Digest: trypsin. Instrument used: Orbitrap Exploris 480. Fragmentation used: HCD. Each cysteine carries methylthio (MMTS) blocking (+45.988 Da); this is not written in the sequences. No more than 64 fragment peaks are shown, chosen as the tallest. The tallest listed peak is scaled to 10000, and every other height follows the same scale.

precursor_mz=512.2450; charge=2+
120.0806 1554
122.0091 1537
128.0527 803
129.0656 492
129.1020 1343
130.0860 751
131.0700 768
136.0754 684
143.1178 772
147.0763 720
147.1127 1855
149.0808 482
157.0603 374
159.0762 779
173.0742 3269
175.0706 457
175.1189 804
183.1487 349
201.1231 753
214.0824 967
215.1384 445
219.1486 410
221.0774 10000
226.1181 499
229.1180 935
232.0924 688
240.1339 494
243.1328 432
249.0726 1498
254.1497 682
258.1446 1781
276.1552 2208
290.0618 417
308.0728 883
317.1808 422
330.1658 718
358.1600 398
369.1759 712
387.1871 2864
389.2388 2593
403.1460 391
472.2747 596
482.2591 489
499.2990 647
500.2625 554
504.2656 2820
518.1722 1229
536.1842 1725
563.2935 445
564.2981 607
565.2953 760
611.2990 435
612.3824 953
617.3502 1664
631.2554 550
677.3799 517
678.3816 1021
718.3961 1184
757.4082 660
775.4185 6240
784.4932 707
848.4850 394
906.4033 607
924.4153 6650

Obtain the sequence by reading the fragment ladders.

The precursor m/z of 512.2450 at charge 2+ translates to a neutral mass of 1022.475 Da.

y series read C-terminus first; origin at water plus a proton (19.018):
y1 147.1127: +128.0949 = K
y2 276.1552: +129.0425 = E
y3 389.2388: +113.0836 = L/I
y4 504.2656: +115.0268 = D
y5 617.3502: +113.0846 = L/I
y6 718.3961: +101.0459 = T
y7 775.4185: +57.0224 = G
y8 924.4153: +148.9968 = C(+45.99)
Gap between the last y ion and the whole peptide (MH+): 99.07 = V

The spectrum is assigned to VCGTIDIEK, calculated mass 1022.478 Da. Caveat: nothing in these steps tells L from I.

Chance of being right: 0.99
Labelled peaks:
129.1020  y1-H2O
130.0860  y1-NH3
147.1127  y1
159.0762  int(GT)
201.1231  int(ID-CO)
215.1384  int(TI)
221.0774  a2
229.1180  int(ID)
243.1328  int(IE)
249.0726  b2
258.1446  y2-H2O
276.1552  y2
290.0618  int(CGT-H2O)
308.0728  int(CGT)
330.1658  int(TID)
358.1600  int(DIE)
387.1871  int(GTID)
389.2388  y3
504.2656  y4
617.3502  y5
718.3961  y6
757.4082  y7-H2O
775.4185  y7
906.4033  y8-H2O
924.4153  y8